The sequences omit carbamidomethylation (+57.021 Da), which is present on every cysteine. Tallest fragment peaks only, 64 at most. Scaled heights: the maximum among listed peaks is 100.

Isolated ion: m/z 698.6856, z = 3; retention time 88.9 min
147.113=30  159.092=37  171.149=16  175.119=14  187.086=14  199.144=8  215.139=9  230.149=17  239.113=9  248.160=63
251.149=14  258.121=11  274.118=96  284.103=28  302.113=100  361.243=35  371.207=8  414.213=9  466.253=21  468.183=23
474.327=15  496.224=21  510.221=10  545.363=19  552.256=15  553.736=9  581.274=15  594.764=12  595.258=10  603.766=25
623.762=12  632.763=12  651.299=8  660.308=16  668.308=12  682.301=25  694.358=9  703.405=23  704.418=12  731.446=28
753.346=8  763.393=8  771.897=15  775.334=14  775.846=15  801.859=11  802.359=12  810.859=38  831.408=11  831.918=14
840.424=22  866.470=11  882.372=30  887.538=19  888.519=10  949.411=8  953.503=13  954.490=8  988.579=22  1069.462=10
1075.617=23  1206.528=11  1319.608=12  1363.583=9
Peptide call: DWIHTNDHSTGVWAILTK (prob. 99%)
Modifications: none
Error: +0.9 ppm
Share of listed intensity explained: 73%
Backbone bonds with an ion: 14 of 17
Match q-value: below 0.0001
Taxon: Streptococcus mutans
Residues whose order the peaks leave open: D1-W2, T5-D7
What each peak is: 147.113 y1 | 248.160 y2 | 361.243 y3 | 474.327 y4 | 545.363 y5 | 731.446 y6 | 887.538 y8 | 988.579 y9 | 1075.617 y10 | 771.897 y14^2 | 840.424 y15^2 | 302.113 b2 | 552.256 b4 | 882.372 b7 | 510.221 b8^2 | 553.736 b9^2 | 632.763 b11^2 | 1363.583 b12 | 682.301 b12^2 | 775.334 b13^2 | 810.859 b14^2 | 230.149 y2-H2O | 763.393 y14-NH3^2 | 831.408 y15-H2O^2 | 831.918 y15-NH3^2 | 284.103 b2-H2O | 595.258 b10-H2O^2 | 623.762 b11-H2O^2 | 801.859 b14-H2O^2 | 802.359 b14-NH3^2 | 274.118 a2 | 215.139 internal LT | 239.113 internal HT | 251.149 internal IH | 258.121 internal WA | 371.207 internal WAI | 414.213 internal GVWA | 468.183 internal HTND | 159.092 imm W

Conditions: Taxonomy: Streptococcus mutans serotype C. The sample: material: cytoplasmic membrane; medium: Terleckyj defined medium; genotype: srtA deletion. Digested with trypsin. The instrument was Q Exactive HF.